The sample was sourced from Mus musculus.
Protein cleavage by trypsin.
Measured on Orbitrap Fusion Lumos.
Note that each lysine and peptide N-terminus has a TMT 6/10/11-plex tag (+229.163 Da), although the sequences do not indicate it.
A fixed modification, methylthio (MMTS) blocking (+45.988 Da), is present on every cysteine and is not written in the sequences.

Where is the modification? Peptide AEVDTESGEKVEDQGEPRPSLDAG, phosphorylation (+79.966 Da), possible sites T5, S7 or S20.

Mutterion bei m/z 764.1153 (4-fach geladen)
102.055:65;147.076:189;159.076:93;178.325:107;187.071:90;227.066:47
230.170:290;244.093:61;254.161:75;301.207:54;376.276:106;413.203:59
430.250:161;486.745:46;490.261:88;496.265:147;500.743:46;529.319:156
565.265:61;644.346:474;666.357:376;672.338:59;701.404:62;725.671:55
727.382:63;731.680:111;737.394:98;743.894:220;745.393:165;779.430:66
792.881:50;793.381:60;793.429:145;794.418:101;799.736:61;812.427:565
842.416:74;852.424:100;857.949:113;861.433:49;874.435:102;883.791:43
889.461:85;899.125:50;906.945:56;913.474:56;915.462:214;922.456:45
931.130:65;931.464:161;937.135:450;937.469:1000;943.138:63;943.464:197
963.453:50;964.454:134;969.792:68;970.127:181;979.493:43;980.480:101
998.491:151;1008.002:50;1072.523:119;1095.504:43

site: S7 | peptide: AEVDTES[+79.9663]GEKVEDQGEPRPSLDAG. The evidence from b5 at 745.393 and b6 at 874.435 fits S7 and not T5. y8 at 812.427, b13++ at 964.454 and y10 at 998.491: consistent with S7, not with S20.

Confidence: 0.99
Ion assignments:
102.055 E immonium
147.076 y2
159.076 internal-GE-CO
187.071 internal-GE
230.170 cleaved tag
244.093 y3-H2O
254.161 internal-PR
301.207 b1
413.203 internal-PSLD
430.250 b2
529.319 b3
644.346 b4
666.357 internal-PRPSLD
701.404 internal-KVED
727.382 b5-H2O
743.894 b10-H3PO4++
745.393 b5
792.881 b10++
793.381 b10++ 13C
793.429 b11-H3PO4++
794.418 y8-H2O
812.427 y8
842.416 b11++
857.949 b12-H3PO4++
874.435 b6
906.945 b12++
915.462 b13-H3PO4++
943.464 b7-H3PO4
964.454 b13++
969.792 b22+++
970.127 b22+++ 13C
979.493 b14-H3PO4++
980.480 y10-H2O
998.491 y10
1008.002 b15-H3PO4++
1072.523 b16-H3PO4++